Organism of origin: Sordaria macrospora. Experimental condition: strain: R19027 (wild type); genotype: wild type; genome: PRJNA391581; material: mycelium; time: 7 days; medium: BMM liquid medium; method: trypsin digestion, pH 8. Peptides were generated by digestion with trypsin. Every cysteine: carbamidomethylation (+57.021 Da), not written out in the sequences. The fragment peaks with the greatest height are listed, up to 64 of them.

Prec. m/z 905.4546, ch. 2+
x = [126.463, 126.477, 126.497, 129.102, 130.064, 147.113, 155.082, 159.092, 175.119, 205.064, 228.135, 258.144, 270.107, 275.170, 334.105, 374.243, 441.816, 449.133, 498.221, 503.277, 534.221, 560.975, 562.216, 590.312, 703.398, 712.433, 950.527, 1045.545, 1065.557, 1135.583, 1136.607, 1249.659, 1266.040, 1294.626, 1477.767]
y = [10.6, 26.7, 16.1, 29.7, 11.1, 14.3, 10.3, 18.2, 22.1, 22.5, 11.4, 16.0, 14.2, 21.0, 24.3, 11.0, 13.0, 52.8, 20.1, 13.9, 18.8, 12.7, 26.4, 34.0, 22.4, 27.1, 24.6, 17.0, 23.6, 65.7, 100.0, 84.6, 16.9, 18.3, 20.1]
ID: M[Oxidation]GEDLIADFVISEVQK (0.99)
Modified residues: oxidation on M1
Elemental formula: C79H128N18O28S
Calculated mass: 1808.8866 Da
Bonds covered: 11 of 15
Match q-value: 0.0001
Observed mass: 1808.895 Da
Peak assignments: {"y1-H2O": 129.10, "y1": 147.11, "b2": 205.06, "y2-NH3": 258.14, "b3-CH4SO": 270.11, "y2": 275.17, "b3": 334.11, "y3": 374.24, "b4": 449.13, "b5-CH4SO": 498.22, "y4": 503.28, "a5": 534.22, "b5": 562.22, "y5": 590.31, "y6": 703.40, "y10": 1135.58}